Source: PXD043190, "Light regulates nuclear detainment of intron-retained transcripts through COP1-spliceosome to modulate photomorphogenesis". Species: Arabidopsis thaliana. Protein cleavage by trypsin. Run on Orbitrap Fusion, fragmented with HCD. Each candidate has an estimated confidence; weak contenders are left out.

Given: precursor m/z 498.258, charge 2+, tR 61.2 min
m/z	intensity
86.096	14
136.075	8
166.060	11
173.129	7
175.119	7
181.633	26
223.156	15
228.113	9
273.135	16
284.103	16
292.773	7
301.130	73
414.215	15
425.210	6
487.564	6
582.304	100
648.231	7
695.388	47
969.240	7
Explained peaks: y1 = 175.119, y4 = 582.304, y5 = 695.388, b2 = 301.130, b3 = 414.215, a2 = 273.135, immonium L/I = 86.096, immonium Y = 136.075
Call: YHIPYFR 0.90
PTMs: none | Elemental formula: C50H66N12O10 | Calculated monoisotopic mass: 994.5025 Da | Cleavages seen: 3 of 6 | Observed mass: 994.501 Da | Order not shown by the fragments: Y1-H2, P4-F6